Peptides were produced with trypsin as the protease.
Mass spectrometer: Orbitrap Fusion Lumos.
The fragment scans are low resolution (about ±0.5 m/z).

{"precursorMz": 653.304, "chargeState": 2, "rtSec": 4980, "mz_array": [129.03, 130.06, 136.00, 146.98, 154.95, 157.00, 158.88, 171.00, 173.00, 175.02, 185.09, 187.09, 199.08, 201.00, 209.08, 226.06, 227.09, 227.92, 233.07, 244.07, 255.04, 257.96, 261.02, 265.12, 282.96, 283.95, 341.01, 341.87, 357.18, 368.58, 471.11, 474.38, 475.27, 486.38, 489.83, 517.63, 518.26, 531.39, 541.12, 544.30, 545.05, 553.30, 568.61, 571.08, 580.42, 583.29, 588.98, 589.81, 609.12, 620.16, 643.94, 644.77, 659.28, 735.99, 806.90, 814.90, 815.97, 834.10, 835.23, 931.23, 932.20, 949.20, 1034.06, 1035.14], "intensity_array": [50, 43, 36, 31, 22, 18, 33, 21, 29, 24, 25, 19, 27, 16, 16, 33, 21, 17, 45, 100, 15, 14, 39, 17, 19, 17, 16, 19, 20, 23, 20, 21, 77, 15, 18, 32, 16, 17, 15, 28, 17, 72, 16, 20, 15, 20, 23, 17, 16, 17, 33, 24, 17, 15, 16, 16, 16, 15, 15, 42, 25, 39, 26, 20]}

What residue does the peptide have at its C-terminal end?
Lysine [K].

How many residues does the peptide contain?
Peptide length = 11 residues.

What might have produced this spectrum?
ENLEPNAEFDK (confidence 98%)

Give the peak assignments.
146.98 is y1 | 609.12 is y5 | 949.20 is y8 | 475.27 is y8^2+ | 244.07 is b2 | 357.18 is b3 | 583.29 is b5 | 129.03 is y1-18 | 226.06 is b2-18 | 643.94 is prec-18^2+

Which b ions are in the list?
b2, b3 and b5.